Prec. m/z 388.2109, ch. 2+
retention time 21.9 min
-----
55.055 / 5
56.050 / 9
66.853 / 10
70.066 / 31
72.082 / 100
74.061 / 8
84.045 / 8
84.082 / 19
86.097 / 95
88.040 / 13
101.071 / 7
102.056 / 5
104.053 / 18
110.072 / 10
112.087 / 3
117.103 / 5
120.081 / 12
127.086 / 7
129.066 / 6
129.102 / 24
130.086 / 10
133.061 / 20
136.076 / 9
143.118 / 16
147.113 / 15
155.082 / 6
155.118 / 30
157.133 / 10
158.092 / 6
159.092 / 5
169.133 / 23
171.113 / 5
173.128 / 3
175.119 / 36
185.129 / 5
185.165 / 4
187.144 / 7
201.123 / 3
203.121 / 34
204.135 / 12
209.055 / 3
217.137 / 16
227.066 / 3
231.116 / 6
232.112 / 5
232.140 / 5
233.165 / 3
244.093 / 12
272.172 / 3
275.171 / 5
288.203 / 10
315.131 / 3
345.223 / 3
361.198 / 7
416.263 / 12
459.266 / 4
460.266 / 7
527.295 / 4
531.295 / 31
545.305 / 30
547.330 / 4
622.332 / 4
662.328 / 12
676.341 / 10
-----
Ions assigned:
y1 +R	175.119
y2 +G	232.140
y3 +L	345.223
y4 +A	416.263
y5 +E	545.305
y6 +M	676.341
b2 +VM	231.116
y1-NH3	158.092
y5-H2O	527.295
a2	203.121
int LG-CO	143.118
int AL-CO	157.133
int LG	171.113
int AL	185.129
immonium V	72.082
immonium E-H2O	84.045
immonium L/I	86.097
immonium E	102.056
immonium M	104.053
immonium R-NH3	112.087
Proposed peptide: VMEALGR
Match confidence: 99%
Other possibilities: none
Mods: none | Calculated mass: 774.4058 Da | Error: +1.9 ppm | Explained intensity: 48% | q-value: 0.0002 | Organism: Myxococcus xanthus | Order not shown by the fragments: none

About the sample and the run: The sample was taken from Myxococcus xanthus DK 1622. Sample conditions: strain: DK1622 derivative. The proteins had been digested by trypsin. Data were collected on Q Exactive.